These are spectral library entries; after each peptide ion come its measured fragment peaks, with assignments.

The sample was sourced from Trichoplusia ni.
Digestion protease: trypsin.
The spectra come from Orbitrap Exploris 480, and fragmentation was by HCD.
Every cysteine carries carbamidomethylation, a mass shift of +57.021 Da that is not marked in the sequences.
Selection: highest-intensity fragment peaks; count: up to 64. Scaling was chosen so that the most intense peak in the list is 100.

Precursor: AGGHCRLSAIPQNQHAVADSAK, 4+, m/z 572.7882
- x = 129.066, ab = 14.2, ion = b2
- x = 129.102, ab = 47.8, ion = y1-18
- x = 130.086, ab = 47.2, ion = y1-17
- x = 147.113, ab = 57.1, ion = y1
- x = 218.150, ab = 13.5, ion = y2
- x = 226.118, ab = 27.1, ion = int. PQ
- x = 295.152, ab = 10.3
- x = 305.182, ab = 45.5, ion = y3
- x = 320.142, ab = 14.5, ion = b6^2
- x = 340.161, ab = 19.7, ion = int. PQN
- x = 362.687, ab = 13.1
- x = 376.684, ab = 12.4, ion = b7^2
- x = 399.709, ab = 16.2, ion = y8^2
- x = 411.195, ab = 15.7, ion = b8-18^2
- x = 420.200, ab = 61.1, ion = b8^2
- x = 422.545, ab = 16.8, ion = y12^3
- x = 441.721, ab = 15.0
- x = 446.713, ab = 31.2, ion = b9-18^2
- x = 448.232, ab = 8.0
- x = 455.719, ab = 90.6, ion = b9^2
- x = 468.219, ab = 16.2, ion = int. PQNQ
- x = 476.741, ab = 11.4
- x = 481.227, ab = 8.5
- x = 491.246, ab = 20.8, ion = y5
- x = 498.264, ab = 26.2
- x = 512.261, ab = 57.2, ion = b10^2
- x = 526.518, ab = 12.2, ion = y19^4
- x = 526.768, ab = 13.7, ion = y19^4 isotope
- x = 541.024, ab = 10.7
- x = 543.267, ab = 11.9, ion = b15^3
- x = 555.028, ab = 18.6, ion = y21^4
- x = 555.279, ab = 24.4, ion = y21^4 isotope
- x = 555.530, ab = 21.0, ion = y21^4 2nd isotope
- x = 560.789, ab = 8.2, ion = b11^2
- x = 566.946, ab = 11.8, ion = b16^3
- x = 568.533, ab = 18.6, ion = p-17^4
- x = 568.782, ab = 19.4, ion = p-17^4 isotope
- x = 590.316, ab = 31.8, ion = y6
- x = 605.279, ab = 9.5, ion = int. PQNQH
- x = 615.796, ab = 10.2
- x = 624.310, ab = 8.3, ion = y12-18^2
- x = 624.808, ab = 21.7
- x = 633.315, ab = 100.0, ion = y12^2
- x = 656.002, ab = 13.8, ion = y18^3
- x = 656.336, ab = 18.9, ion = y18^3 isotope
- x = 661.352, ab = 55.8, ion = y7
- x = 676.316, ab = 12.6, ion = int. PQNQHA
- x = 681.839, ab = 8.2, ion = b13^2
- x = 701.377, ab = 9.7
- x = 720.695, ab = 7.9, ion = y20^3
- x = 739.704, ab = 9.1, ion = y21^3
- x = 745.868, ab = 12.0, ion = b14^2
- x = 775.387, ab = 9.6
- x = 798.410, ab = 37.7, ion = y8
- x = 839.390, ab = 11.8, ion = b8
- x = 882.437, ab = 10.0, ion = a9
- x = 895.454, ab = 8.6
- x = 910.431, ab = 54.2, ion = b9
- x = 952.478, ab = 18.8
- x = 961.449, ab = 21.0
- x = 995.521, ab = 17.5, ion = a10
- x = 1023.515, ab = 71.0, ion = b10
- x = 1040.512, ab = 15.2, ion = y10
- x = 1265.622, ab = 10.7, ion = y12
Certainty: 99%

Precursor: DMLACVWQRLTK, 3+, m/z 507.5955
- x = 124.574, ab = 7.8
- x = 129.103, ab = 7.1, ion = y1-18
- x = 130.086, ab = 15.5, ion = y1-17
- x = 132.254, ab = 7.6
- x = 133.043, ab = 19.3, ion = imm(C(cam))
- x = 153.066, ab = 9.9
- x = 167.337, ab = 6.6
- x = 171.076, ab = 73.7
- x = 185.129, ab = 8.6, ion = int. LA
- x = 218.052, ab = 8.5
- x = 219.079, ab = 100.0, ion = a2
- x = 219.450, ab = 7.4
- x = 232.075, ab = 23.6, ion = int. AC
- x = 232.111, ab = 17.7
- x = 247.074, ab = 36.8, ion = b2
- x = 248.160, ab = 9.3, ion = y2
- x = 345.160, ab = 13.9, ion = int. LAC
- x = 545.795, ab = 22.8, ion = y8^2
- x = 546.297, ab = 24.5, ion = y8^2 isotope
- x = 581.313, ab = 37.7, ion = y9^2
- x = 637.855, ab = 33.4, ion = y10^2
- x = 645.406, ab = 20.3, ion = y5
- x = 751.433, ab = 8.2
- x = 831.485, ab = 56.9, ion = y6
- x = 930.553, ab = 26.9, ion = y7
- x = 1052.743, ab = 8.6
- x = 1090.586, ab = 10.4, ion = y8
- x = 1430.797, ab = 8.8
- x = 1528.042, ab = 9.5
Certainty: 99%